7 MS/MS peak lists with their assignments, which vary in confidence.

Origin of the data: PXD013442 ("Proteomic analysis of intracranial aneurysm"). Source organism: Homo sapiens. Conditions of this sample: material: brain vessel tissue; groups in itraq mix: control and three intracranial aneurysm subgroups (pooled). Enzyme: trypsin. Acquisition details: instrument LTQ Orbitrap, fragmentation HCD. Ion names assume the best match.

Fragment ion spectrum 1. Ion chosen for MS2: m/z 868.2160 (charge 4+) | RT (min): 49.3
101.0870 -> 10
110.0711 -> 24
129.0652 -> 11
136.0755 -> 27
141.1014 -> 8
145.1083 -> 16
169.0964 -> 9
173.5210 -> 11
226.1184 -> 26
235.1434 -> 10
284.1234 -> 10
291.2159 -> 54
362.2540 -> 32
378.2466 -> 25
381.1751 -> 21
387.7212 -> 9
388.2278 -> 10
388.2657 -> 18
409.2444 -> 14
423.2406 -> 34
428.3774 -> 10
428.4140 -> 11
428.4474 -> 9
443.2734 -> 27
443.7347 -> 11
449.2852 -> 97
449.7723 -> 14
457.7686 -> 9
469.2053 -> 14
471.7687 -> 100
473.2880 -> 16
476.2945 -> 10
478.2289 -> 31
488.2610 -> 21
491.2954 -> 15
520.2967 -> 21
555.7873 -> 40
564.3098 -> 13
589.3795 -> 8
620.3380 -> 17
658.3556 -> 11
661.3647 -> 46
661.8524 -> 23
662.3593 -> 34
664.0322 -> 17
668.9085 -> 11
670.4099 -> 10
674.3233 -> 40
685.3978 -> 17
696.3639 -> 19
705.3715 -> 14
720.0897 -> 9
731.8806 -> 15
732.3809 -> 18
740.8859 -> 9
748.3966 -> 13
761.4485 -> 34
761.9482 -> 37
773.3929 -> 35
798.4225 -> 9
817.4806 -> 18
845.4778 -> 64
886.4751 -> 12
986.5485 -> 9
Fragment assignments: b8++ 471.77, y3 449.29, b7 845.48, y1 291.22, y5 661.36, y13++ 13C 761.95, b12++ 13C 662.36, b7++ 423.24, y13++ 761.45, int PPPAD 478.23, int PQ 226.12, y2 378.25, b12++ 661.85, b9++ 520.30, int PPAD 381.18, b13-H2O++ 696.36, a7 817.48, b14-NH3++ 732.38, y17+++ 664.03, tag ion 145.11, b14-H2O++ 731.88, int PQQN[Deamidated] 469.21, b13++ 705.37, y4 564.31, int GA 129.07, y11++ 668.91, int PAD 284.12, b14++ 740.89, int AP 169.10, y17-H2O++ 986.55, b6++ 387.72, int AP-CO 141.10
Leading candidate: [iTRAQ4plex]-TARPFGAPPPADSAPQQN[Deamidated]GQPLRPLVPDASK[iTRAQ4plex]
Conf.: moderate
Alternatives: [iTRAQ4plex]-TARPFGAPPPADSAPQQNGQPLRPLVPDASK[iTRAQ4plex] picked at isotope +1 - very low
Protein match: PDZ and LIM domain protein 7 (PDLIM7, Q9NR12)
Position in protein: 115-145

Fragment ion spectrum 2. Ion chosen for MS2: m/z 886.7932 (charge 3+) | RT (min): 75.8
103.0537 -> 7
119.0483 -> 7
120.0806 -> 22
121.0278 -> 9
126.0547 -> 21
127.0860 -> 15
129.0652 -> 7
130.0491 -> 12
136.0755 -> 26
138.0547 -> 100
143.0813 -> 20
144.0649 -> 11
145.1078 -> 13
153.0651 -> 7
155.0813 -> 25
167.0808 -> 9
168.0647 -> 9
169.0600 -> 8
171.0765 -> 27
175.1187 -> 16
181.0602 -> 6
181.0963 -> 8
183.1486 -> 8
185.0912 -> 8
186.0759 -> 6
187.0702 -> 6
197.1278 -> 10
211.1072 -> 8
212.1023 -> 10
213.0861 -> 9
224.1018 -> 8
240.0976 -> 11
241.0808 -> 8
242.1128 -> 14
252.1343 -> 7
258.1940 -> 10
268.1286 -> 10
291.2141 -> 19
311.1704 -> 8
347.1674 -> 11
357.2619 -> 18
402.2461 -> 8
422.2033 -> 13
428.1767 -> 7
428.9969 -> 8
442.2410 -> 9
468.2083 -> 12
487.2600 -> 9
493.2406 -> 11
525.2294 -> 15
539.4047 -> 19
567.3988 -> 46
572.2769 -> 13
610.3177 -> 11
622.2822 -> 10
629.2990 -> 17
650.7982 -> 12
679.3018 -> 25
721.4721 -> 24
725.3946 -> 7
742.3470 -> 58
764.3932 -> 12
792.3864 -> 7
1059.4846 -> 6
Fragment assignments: y7 742.35, b4 567.40, b6 721.47, imm. F 120.08, a4 539.40, b2 357.26, y6 629.30, y1 175.12, int PP[Oxidation]GAEG 525.23, int P[Oxidation]GA 242.11, tag ion 145.11, int PGPP[Oxidation]G 422.20, y5 572.28, y13++ 650.80, int PP[Oxidation]GAE 468.21, int PGPP[Oxidation]GA 493.24, y3 347.17, b1 258.19, int GPP[Oxidation] 268.13, int P[Oxidation]GAEG 428.18, int PGP 252.13, y10 1059.48
Leading candidate: [iTRAQ4plex]-IVPLPGPP[Oxidation]GAEGLPGSP[Oxidation]GFP[Oxidation]GPQGDR
Conf.: very low

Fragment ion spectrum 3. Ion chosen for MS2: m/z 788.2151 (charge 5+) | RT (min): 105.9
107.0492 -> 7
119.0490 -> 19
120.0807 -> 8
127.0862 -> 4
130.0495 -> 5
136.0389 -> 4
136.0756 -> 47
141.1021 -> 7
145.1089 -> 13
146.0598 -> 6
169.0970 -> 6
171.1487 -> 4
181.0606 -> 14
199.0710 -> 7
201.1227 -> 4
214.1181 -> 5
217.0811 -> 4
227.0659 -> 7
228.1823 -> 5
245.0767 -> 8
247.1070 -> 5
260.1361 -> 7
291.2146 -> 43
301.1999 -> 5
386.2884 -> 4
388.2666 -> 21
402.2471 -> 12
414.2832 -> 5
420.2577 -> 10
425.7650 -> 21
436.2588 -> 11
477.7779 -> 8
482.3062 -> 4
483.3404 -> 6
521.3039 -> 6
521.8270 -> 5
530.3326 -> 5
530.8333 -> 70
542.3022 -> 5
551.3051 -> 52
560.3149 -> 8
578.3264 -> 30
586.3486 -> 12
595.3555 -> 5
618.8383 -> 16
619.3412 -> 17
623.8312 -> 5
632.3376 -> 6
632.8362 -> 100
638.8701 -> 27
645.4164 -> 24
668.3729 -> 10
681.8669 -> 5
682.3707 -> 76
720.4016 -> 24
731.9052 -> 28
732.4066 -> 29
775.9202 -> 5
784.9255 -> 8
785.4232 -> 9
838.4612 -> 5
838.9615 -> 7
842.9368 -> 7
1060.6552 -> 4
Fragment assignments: b8++ 632.84, b9++ 682.37, y7++ 530.83, b7++ 551.31, imm. Y 136.08, y1 291.21, y4 578.33, b10++ 13C 732.41, b10++ 731.91, y9++ 638.87, y10++ 720.40, b3 645.42, y5++ 425.77, tag ion 145.11, y8-H2O++ 586.35, y2-H2O 402.25, b5++ 436.26, y2 420.26, y11++ 13C 785.42, y11++ 784.93, b6-H2O++ 477.78, int ED 245.08, y4-H2O 560.31, int ED-H2O 227.07, b12++ 13C 838.96, b1 260.14, int SE-H2O 199.07, y3 521.30, int LK[iTRAQ4plex]P 483.34, y7-H2O++ 521.83, y11-H2O++ 775.92, b8-H2O++ 623.83, b12++ 838.46, y8++ 595.36, b7-H2O++ 542.30, int VN 214.12, int LK[iTRAQ4plex] 386.29, y6++ 482.31, int SE 217.08, y7 1060.66
Leading candidate: [iTRAQ4plex]-DLK[iTRAQ4plex]PETEYVVNVYSVVEDEYSEPLK[iTRAQ4plex]GTEK[iTRAQ4plex] picked at isotope +1
Conf.: high
Modifications: an iTRAQ 4-plex tag on the N-terminus, an iTRAQ 4-plex tag on K3, an iTRAQ 4-plex tag on K25 and an iTRAQ 4-plex tag on K29
Explained intensity: 80%
Protein match: Collagen alpha-1(XII) chain (COL12A1, Q99715)
Position in protein: 1443-1471

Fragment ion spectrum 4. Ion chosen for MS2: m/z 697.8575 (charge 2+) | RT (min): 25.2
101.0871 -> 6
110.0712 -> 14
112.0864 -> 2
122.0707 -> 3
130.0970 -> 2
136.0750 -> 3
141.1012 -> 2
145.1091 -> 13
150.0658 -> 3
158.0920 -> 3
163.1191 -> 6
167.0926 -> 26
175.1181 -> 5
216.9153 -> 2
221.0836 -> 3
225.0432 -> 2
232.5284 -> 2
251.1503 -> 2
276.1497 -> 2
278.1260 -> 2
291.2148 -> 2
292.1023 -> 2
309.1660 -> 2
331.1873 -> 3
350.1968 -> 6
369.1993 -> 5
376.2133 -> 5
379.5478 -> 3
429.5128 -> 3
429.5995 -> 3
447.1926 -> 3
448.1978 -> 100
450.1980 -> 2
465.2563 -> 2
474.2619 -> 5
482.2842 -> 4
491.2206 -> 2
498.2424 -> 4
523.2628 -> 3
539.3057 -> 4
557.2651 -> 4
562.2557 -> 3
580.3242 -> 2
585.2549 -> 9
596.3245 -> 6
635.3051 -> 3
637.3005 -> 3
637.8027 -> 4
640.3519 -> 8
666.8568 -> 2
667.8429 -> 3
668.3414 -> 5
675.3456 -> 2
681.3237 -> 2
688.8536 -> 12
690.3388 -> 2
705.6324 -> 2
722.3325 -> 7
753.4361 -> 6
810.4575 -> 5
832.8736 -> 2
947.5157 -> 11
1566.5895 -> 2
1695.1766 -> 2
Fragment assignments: none
Leading candidate: not identified

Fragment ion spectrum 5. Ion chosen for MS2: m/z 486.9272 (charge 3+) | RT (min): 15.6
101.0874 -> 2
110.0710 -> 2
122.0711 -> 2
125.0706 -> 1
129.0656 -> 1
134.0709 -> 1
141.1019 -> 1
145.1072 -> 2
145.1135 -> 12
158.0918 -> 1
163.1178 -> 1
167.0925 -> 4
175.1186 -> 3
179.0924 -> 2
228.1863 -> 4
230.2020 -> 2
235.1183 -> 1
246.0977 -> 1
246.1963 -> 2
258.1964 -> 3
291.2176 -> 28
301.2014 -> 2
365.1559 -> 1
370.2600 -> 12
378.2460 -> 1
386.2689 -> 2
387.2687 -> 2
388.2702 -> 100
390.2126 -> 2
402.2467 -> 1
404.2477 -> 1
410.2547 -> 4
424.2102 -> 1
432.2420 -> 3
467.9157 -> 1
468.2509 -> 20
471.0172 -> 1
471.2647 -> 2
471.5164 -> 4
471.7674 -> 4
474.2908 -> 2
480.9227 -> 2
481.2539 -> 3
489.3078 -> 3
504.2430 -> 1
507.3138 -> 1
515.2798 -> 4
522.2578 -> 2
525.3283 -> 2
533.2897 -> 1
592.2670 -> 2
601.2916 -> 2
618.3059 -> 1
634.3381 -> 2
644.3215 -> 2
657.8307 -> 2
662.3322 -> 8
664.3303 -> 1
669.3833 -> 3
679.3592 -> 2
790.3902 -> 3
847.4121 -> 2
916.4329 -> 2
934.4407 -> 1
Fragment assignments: y2 388.27, y1 291.22, y2-H2O 370.26, b4 662.33, b3-H2O 515.28, b2 432.24, y5 669.38, b1 258.20, parent-NH3+++ 481.25, b5 790.39, b7-H2O 916.43, parent-H2O+++ 480.92, b6 847.41, b4-H2O 644.32, a1 230.20, y9++ 601.29, y3 525.33, a4 634.34, imm. H 110.07, b7 934.44, b3 533.29, int HP 235.12, a2 404.25
Leading candidate: [iTRAQ4plex]-LC[Propionamide]TEQGSHPK[iTRAQ4plex]
Conf.: high
Modifications: an iTRAQ 4-plex tag on the N-terminus, propionamide on C2 and an iTRAQ 4-plex tag on K10
Explained intensity: 64%
Protein match: Myosin-11 (MYH11, P35749)
Position in protein: 553-562

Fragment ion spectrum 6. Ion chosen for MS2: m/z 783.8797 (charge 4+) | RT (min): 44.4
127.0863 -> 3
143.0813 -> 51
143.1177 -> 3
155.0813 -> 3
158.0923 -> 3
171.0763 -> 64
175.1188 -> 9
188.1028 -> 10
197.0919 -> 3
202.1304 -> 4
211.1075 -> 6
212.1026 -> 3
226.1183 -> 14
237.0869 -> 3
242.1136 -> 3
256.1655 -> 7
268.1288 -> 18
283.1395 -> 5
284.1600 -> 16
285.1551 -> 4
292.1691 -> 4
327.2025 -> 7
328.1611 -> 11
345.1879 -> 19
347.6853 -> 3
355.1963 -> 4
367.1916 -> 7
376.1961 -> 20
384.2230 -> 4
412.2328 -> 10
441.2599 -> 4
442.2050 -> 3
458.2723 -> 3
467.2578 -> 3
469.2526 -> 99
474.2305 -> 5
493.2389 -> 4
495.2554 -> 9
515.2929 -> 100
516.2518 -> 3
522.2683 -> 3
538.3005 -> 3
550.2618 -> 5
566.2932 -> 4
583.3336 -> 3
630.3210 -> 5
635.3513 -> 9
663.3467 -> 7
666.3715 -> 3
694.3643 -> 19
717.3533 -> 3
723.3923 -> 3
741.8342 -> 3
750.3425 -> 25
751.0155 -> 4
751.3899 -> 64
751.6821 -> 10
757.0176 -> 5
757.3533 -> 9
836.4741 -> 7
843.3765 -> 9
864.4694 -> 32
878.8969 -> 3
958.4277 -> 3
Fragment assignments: y5 515.29, b4 469.25, b7 751.39, int P[Oxidation]G 171.08, int P[Oxidation]G-CO 143.08, b8 864.47, y15++ 750.34, b6 694.36, y3 345.19, int PP[Oxidation]G 268.13, int GLP[Oxidation] 284.16, int PQ 226.12, y3-NH3 328.16, b3 412.23, y1 175.12, y8-NH3 757.35, y17++ 843.38, a8 836.47, int PP[Oxidation] 211.11, int PP[Oxidation]GPQG 550.26, y24+++ 757.02, y6 630.32, int GPQ 283.14, int P[Oxidation]GLA 355.20, int PP[Oxidation]GPQ 493.24, a4 441.26, int P[Oxidation]GPQGL 566.29, b1 202.13, int P[Oxidation]GRD 442.21, int GP 155.08, y7 717.35, int GP-CO 127.09, y18++ 878.90, y15-NH3++ 741.83, y4 458.27, y1-NH3 158.09, a7 723.39, a6 666.37
Leading candidate: [iTRAQ4plex]-GPP[Oxidation]GPQGLP[Oxidation]GLAGTAGEP[Oxidation]GRDGNP[Oxidation]GSDGLP[Oxidation]GR
Conf.: low

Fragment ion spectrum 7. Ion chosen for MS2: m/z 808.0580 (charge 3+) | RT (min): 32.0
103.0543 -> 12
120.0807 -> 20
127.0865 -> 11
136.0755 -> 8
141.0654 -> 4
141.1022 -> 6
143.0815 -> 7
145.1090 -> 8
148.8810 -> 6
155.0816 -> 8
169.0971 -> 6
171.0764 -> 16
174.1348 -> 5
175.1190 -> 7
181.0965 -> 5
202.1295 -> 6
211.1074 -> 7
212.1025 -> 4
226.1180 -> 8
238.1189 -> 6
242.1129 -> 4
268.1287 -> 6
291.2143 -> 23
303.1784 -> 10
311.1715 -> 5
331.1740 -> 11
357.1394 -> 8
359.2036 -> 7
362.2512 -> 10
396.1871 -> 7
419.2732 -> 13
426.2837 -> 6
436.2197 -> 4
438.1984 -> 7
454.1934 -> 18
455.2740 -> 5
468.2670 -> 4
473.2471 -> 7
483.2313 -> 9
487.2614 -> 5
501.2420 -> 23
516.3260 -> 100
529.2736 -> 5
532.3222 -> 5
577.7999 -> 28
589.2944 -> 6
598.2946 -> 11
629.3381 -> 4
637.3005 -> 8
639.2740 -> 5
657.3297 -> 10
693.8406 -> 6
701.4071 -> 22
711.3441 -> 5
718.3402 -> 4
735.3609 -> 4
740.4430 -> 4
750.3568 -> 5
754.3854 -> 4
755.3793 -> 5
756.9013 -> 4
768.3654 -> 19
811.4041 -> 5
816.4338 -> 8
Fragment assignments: y4 516.33, y11++ 577.80, b4 501.24, y1 291.21, y6 701.41, imm. F 120.08, b7 768.37, int PP[Oxidation]GAD 454.19, int P[Oxidation]G 171.08, y3 419.27, int GP-CO 127.09, b5 598.29, b2 331.17, a2 303.18, y2 362.25, b4-H2O 483.23, tag ion 145.11, int QP 226.12, int GP 155.08, int P[Oxidation]GAD 357.14, y7 816.43, int P[Oxidation]G-CO 143.08, int P[Oxidation]GPP[Oxidation]G 438.20, int P[Oxidation]GPAG 396.19, int PP[Oxidation] 211.11, a4 473.25, int PA-CO 141.10, int P[Oxidation]GP 268.13, b1 202.13, int PA 169.10, y10++ 529.27, a1 174.13, b6 711.34, b7-H2O 750.36, int P[Oxidation]GA 242.11, y15-NH3++ 735.36, int PP[Oxidation]GPA 436.22
Leading candidate: [iTRAQ4plex]-GEP[Oxidation]GPP[Oxidation]GPAGFAGPP[Oxidation]GADGQPGAK[iTRAQ4plex]
Conf.: low